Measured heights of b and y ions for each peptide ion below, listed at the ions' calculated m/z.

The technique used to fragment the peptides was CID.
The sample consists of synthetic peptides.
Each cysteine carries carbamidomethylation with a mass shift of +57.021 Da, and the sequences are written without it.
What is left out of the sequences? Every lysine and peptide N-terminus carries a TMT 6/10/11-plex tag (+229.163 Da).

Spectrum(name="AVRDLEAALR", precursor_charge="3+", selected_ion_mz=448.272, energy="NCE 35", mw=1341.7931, mz=np.array([175.119, 215.642, 278.692, 288.203, 301.207, 336.206, 359.240, 392.748, 400.276, 430.277, 457.269, 472.270, 492.787, 521.804, 528.306, 559.320, 584.848, 671.404, 672.404, 787.431, 984.568, 1055.605]), intensity=np.array([34, 1, 23, 67, 13, 100, 17, 8, 20, 69, 53, 3, 48, 8, 100, 40, 62, 1, 37, 12, 2, 10]), assignment=["y1", "y4(2+)", "b3(2+)", "y2", "b1", "b4(2+)", "y3", "b5(2+)", "b2", "y4", "b6(2+)", "y8(2+)", "b7(2+)", "y9(2+)", "b8(2+)", "y5", "b9(2+)", "b4", "y6", "y7", "b7", "b8"])

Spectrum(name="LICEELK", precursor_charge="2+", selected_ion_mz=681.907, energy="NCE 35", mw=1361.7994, mz=np.array([343.254, 376.276, 456.338, 489.360, 510.783, 616.369, 618.402, 745.412, 747.445, 874.454, 907.476, 987.538, 1020.560]), intensity=np.array([64, 38, 52, 65, 1, 17, 41, 30, 26, 60, 100, 34, 95]), assignment=["b1", "y1", "b2", "y2", "y6(2+)", "b3", "y3", "b4", "y4", "b5", "y5", "b6", "y6"])

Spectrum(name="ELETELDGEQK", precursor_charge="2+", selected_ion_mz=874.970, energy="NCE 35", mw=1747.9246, mz=np.array([359.213, 376.276, 472.297, 504.334, 601.339, 639.325, 690.398, 695.867, 702.387, 805.425, 831.430, 918.509, 944.514, 1047.552, 1059.541, 1148.600, 1245.605, 1277.642, 1373.663, 1390.726]), intensity=np.array([18, 29, 18, 12, 18, 6, 94, 6, 12, 24, 47, 12, 18, 12, 100, 24, 12, 6, 18, 24]), assignment=["b1", "y1", "b2", "y2", "b3", "y9(2+)", "y4", "y10(2+)", "b4", "y5", "b5", "y6", "b6", "y7", "b7", "y8", "b9", "y9", "b10", "y10"])

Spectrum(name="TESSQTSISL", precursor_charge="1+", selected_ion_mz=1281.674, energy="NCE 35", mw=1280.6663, mz=np.array([460.260, 547.292, 634.325, 762.383, 863.431, 950.463, 951.463, 1063.547, 1150.579]), intensity=np.array([11, 9, 10, 37, 43, 82, 5, 100, 69]), assignment=["b2", "b3", "b4", "b5", "b6", "b7", "y9", "b8", "b9"])

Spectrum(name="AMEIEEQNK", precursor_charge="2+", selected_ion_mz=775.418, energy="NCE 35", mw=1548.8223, mz=np.array([301.207, 374.214, 376.276, 432.248, 490.319, 561.290, 618.377, 625.318, 674.374, 747.420, 803.417, 876.462, 932.460, 989.547, 1060.518, 1118.589, 1174.561, 1249.630]), intensity=np.array([27, 3, 45, 29, 30, 100, 61, 6, 58, 67, 50, 61, 50, 65, 20, 30, 21, 42]), assignment=["b1", "y4(2+)", "y1", "b2", "y2", "b3", "y3", "y8(2+)", "b4", "y4", "b5", "y5", "b6", "y6", "b7", "y7", "b8", "y8"])

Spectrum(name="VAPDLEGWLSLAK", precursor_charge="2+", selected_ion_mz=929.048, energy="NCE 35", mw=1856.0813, mz=np.array([329.239, 376.276, 400.276, 447.313, 497.328, 560.397, 612.355, 647.429, 725.440, 729.414, 760.513, 764.932, 854.482, 911.504, 946.592, 1003.614, 1097.583, 1132.656, 1210.667, 1245.740, 1297.699, 1360.767, 1410.783, 1457.820, 1481.820, 1528.857]), intensity=np.array([39, 29, 61, 32, 2, 19, 97, 58, 17, 4, 42, 6, 50, 11, 16, 76, 27, 27, 29, 94, 12, 7, 9, 100, 18, 51]), assignment=["b1", "y1", "b2", "y2", "b3", "y3", "b4", "y4", "b5", "y11(2+)", "y5", "y12(2+)", "b6", "b7", "y6", "y7", "b8", "y8", "b9", "y9", "b10", "y10", "b11", "y11", "b12", "y12"])

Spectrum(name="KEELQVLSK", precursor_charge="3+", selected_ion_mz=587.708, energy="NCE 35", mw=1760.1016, mz=np.array([294.218, 358.739, 376.276, 423.260, 463.308, 479.802, 543.832, 576.392, 593.366, 649.908, 675.460, 693.424, 716.471, 803.519, 845.513, 916.603, 958.597, 1045.646, 1086.656, 1174.688, 1185.724, 1298.808]), intensity=np.array([2, 13, 11, 44, 46, 21, 100, 46, 39, 49, 25, 7, 1, 66, 3, 7, 4, 2, 3, 1, 1, 1]), assignment=["b1(2+)", "b2(2+)", "y1", "b3(2+)", "y2", "b4(2+)", "b5(2+)", "y3", "b6(2+)", "b7(2+)", "y4", "b8(2+)", "b2", "y5", "b3", "y6", "b4", "y7", "b5", "y8", "b6", "b7"])

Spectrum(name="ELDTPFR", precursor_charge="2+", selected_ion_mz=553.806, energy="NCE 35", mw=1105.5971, mz=np.array([175.119, 359.213, 419.240, 472.297, 520.288, 587.324, 635.315, 688.371, 748.399, 932.493]), intensity=np.array([2, 5, 3, 3, 89, 100, 1, 9, 3, 6]), assignment=["y1", "b1", "y3", "b2", "y4", "b3", "y5", "b4", "y6", "b6"])

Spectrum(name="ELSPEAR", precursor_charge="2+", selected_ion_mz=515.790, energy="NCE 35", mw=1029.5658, mz=np.array([175.119, 246.156, 359.213, 472.297, 559.283, 656.382, 672.367, 785.424, 856.461]), intensity=np.array([10, 82, 12, 13, 32, 2, 11, 100, 12]), assignment=["y1", "y2", "b1", "b2", "y5", "b4", "y6", "b5", "b6"])

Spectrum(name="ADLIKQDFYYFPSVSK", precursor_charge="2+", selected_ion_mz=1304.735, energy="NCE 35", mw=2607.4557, mz=np.array([376.276, 416.234, 463.308, 529.318, 562.376, 642.402, 649.408, 695.411, 746.461, 776.942, 858.474, 893.529, 932.008, 980.535, 984.038, 999.660, 1024.051, 1040.580, 1056.593, 1073.585, 1097.122, 1117.101, 1127.719, 1154.635, 1219.656, 1242.746, 1366.724, 1389.814, 1481.751, 1552.878, 1609.810, 1715.941, 1863.009, 1960.062, 1967.068]), intensity=np.array([5, 11, 18, 7, 5, 7, 5, 3, 93, 8, 14, 45, 11, 4, 7, 24, 4, 8, 33, 2, 70, 4, 21, 16, 23, 100, 86, 21, 21, 44, 20, 57, 88, 2, 17]), assignment=["y1", "b2", "y2", "b3", "y3", "b4", "y4", "b8(2+)", "y5", "b9(2+)", "b10(2+)", "y6", "b11(2+)", "b12(2+)", "y12(2+)", "b5", "b13(2+)", "y13(2+)", "y7", "b14(2+)", "y14(2+)", "b15(2+)", "b6", "y15(2+)", "y8", "b7", "y9", "b8", "y10", "b9", "y11", "b10", "b11", "b12", "y12"])

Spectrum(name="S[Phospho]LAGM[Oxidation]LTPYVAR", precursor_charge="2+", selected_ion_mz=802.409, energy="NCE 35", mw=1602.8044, mz=np.array([246.156, 345.224, 397.169, 483.758, 508.288, 510.253, 512.268, 547.787, 581.290, 604.329, 605.341, 638.311, 706.388, 785.347, 819.472, 898.431, 966.508, 999.478, 1023.529, 1094.566, 1096.531, 1207.650, 1259.594, 1358.663, 1429.700]), intensity=np.array([4, 7, 19, 14, 2, 4, 2, 4, 30, 1, 100, 9, 39, 28, 26, 18, 10, 8, 35, 24, 1, 30, 5, 6, 12]), assignment=["y2", "y3", "b1", "y8(2+)", "y4", "b2", "y9(2+)", "y10(2+)", "b3", "y11(2+)", "y5", "b4", "y6", "b5", "y7", "b6", "y8", "b7", "y9", "y10", "b8", "y11", "b9", "b10", "b11"])